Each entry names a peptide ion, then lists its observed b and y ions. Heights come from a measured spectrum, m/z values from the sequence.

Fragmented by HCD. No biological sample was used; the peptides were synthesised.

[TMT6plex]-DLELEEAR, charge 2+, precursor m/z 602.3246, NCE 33
<peaks>
* 175.119(33%) [y1]
* 246.156(100%) [y2]
* 345.197(22%) [b1]
* 375.199(21%) [y3]
* 458.281(8%) [b2]
* 504.241(3%) [y4]
* 587.324(35%) [b3]
* 617.325(15%) [y5]
* 700.408(20%) [b4]
* 746.368(6%) [y6]
* 829.450(35%) [b5]
* 859.452(18%) [y7]
* 958.493(52%) [b6]
* 1029.530(9%) [b7]
</peaks>

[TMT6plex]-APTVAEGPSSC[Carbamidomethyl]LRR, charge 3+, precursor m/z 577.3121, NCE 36
<peaks>
* 166.114(1%) [y2++]
* 175.119(37%) [y1]
* 222.656(1%) [y3++]
* 301.207(35%) [b1]
* 302.671(2%) [y4++]
* 331.220(1%) [y2]
* 346.187(3%) [y5++]
* 389.703(1%) [y6++]
* 398.260(1%) [b2]
* 438.229(14%) [y7++]
* 444.304(2%) [y3]
* 466.740(100%) [y8++]
* 499.308(29%) [b3]
* 531.261(5%) [y9++]
* 566.780(11%) [y10++]
* 598.376(43%) [b4]
* 604.335(2%) [y4]
* 616.314(3%) [y11++]
* 666.838(3%) [y12++]
* 669.413(33%) [b5]
* 691.367(2%) [y5]
* 715.364(48%) [y13++]
* 778.399(20%) [y6]
* 798.456(35%) [b6]
* 855.477(17%) [b7]
* 875.452(4%) [y7]
* 932.473(7%) [y8]
* 1061.516(3%) [y9]
* 1132.553(2%) [y10]
</peaks>

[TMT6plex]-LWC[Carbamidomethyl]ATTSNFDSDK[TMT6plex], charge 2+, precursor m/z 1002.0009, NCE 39
<peaks>
* 343.254(83%) [b1]
* 376.276(100%) [y1]
* 491.303(8%) [y2]
* 529.334(34%) [b2]
* 578.335(65%) [y3]
* 689.364(32%) [b3]
* 693.362(14%) [y4]
* 760.401(16%) [b4]
* 840.430(11%) [y5]
* 861.449(15%) [b5]
* 954.473(11%) [y6]
* 962.497(7%) [b6]
* 1041.505(14%) [y7]
* 1142.553(12%) [y8]
* 1163.572(7%) [b8]
* 1243.600(8%) [y9]
* 1314.637(8%) [y10]
* 1425.667(8%) [b10]
* 1474.668(8%) [y11]
* 1627.726(5%) [b12]
* 1660.747(4%) [y12]
</peaks>

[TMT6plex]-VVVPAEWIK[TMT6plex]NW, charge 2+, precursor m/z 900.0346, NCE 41
<peaks>
* 329.239(90%) [b1]
* 428.307(100%) [b2]
* 527.375(43%) [b3]
* 676.398(17%) [y3]
* 695.465(3%) [b5]
* 740.968(1%) [b9++]
* 789.482(7%) [y4]
* 824.508(8%) [b6]
* 975.561(5%) [y5]
* 1010.587(3%) [b7]
* 1104.604(2%) [y6]
* 1123.671(1%) [b8]
* 1175.641(2%) [y7]
* 1272.694(10%) [y8]
* 1371.762(2%) [y9]
</peaks>

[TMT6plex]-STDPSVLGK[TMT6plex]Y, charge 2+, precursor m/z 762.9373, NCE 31
<peaks>
* 317.202(6%) [b1]
* 418.250(4%) [b2]
* 533.277(100%) [b3]
* 539.339(4%) [y2]
* 596.361(15%) [y3]
* 672.400(18%) [b9++]
* 709.445(13%) [y4]
* 717.362(5%) [b5]
* 808.513(4%) [y5]
* 816.430(9%) [b6]
* 895.545(3%) [y6]
* 929.514(8%) [b7]
* 986.536(2%) [b8]
* 992.598(91%) [y7]
* 1107.625(5%) [y8]
* 1208.672(5%) [y9]
</peaks>

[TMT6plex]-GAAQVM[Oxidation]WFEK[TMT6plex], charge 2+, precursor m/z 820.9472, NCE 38
<peaks>
* 287.192(24%) [b1]
* 358.229(44%) [b2]
* 376.276(63%) [y1]
* 429.266(49%) [b3]
* 505.318(30%) [y2]
* 557.324(100%) [b4]
* 652.387(32%) [y3]
* 656.393(52%) [b5]
* 803.428(8%) [b6]
* 838.466(23%) [y4]
* 985.501(2%) [y5]
* 1136.576(1%) [b8]
</peaks>

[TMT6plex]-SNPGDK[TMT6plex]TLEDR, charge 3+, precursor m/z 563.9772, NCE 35
<peaks>
* 175.119(75%) [y1]
* 290.146(63%) [y2]
* 317.202(7%) [b1]
* 431.245(32%) [b2]
* 495.793(64%) [y6++]
* 529.306(16%) [b6++]
* 579.830(24%) [b7++]
* 630.343(23%) [y9++]
* 636.372(26%) [b8++]
* 687.365(18%) [y10++]
* 700.346(40%) [b5]
* 700.893(74%) [b9++]
* 758.406(100%) [b10++]
</peaks>